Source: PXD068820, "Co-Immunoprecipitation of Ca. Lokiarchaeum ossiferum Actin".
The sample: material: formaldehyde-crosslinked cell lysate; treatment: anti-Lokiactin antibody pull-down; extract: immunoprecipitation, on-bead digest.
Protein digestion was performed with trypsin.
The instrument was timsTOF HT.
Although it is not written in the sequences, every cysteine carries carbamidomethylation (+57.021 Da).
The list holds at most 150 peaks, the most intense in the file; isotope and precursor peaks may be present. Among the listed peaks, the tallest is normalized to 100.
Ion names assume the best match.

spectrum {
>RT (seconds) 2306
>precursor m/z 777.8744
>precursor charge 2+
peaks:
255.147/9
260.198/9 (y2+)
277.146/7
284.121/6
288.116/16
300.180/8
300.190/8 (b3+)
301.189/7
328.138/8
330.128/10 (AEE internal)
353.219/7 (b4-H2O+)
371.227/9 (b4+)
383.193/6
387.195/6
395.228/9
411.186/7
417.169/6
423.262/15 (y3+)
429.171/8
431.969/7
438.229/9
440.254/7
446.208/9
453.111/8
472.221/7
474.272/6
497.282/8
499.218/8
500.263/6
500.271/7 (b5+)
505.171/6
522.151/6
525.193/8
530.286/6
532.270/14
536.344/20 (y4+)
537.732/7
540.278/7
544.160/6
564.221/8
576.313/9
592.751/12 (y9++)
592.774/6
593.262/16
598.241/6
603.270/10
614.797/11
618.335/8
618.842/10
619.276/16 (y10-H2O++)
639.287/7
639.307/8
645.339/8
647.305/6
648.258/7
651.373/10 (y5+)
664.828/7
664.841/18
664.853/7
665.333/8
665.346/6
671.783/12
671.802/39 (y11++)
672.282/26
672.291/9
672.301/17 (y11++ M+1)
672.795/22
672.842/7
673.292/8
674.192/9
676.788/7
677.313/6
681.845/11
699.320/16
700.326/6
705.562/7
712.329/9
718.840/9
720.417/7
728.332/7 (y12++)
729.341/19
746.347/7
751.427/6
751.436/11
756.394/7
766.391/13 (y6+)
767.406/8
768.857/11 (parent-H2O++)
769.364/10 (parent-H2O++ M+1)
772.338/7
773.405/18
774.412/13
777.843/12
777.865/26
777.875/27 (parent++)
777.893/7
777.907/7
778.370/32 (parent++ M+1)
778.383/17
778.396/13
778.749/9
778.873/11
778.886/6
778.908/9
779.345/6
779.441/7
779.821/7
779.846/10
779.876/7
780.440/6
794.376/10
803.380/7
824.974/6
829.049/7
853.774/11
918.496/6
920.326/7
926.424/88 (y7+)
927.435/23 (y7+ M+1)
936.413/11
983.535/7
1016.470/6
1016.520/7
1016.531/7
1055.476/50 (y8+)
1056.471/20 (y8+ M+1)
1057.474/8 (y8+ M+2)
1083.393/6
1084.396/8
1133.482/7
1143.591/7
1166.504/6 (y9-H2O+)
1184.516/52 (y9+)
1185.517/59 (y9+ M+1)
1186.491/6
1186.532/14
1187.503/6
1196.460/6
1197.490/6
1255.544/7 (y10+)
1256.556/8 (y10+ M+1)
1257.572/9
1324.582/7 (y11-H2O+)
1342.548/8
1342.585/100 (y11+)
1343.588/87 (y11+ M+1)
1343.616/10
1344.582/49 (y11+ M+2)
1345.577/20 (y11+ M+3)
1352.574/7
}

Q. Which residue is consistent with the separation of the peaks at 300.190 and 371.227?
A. The separation is 71.037, consistent with alanine (A) at residue mass 71.037.

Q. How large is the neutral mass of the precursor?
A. Result 1553.734 Da; calc: (m/z − 1.00728) × 2.

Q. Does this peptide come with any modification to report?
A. No, there is none to report.

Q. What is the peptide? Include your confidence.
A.
- VISAEECDDLYIK, probability 99%

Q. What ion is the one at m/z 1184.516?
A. It is y9+ at m/z 1184.516: the last 9 residues (EECDDLYIK), charge 1+.

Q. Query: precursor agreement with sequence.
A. We calculate m/z 777.8714, so the error is +3.8 ppm.